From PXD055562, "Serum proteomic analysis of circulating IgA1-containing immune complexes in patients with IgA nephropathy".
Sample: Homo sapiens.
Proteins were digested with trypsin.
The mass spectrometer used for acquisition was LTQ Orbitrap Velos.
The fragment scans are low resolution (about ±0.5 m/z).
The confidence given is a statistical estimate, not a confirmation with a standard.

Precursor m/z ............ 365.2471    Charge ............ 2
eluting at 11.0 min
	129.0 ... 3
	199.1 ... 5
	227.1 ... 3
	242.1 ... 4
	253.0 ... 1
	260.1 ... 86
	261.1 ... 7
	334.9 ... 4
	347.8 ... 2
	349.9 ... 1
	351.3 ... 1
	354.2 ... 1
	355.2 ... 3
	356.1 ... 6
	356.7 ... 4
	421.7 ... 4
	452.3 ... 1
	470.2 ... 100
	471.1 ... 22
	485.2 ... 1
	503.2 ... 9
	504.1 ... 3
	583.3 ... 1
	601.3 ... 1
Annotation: 260.1 is y2; 503.2 is y5; 227.1 is b2; 470.2 is b5; 583.3 is b6; 129.0 is y1-H2O; 242.1 is y2-H2O; 199.1 is a2; 356.1 is prec-H2O^2; 471.1 is b5 iso1; 504.1 is y5 iso1
Proposed peptides:
* ILGSVLK	low
* LLGSVLK	low
Leucine and isoleucine cannot be told apart here.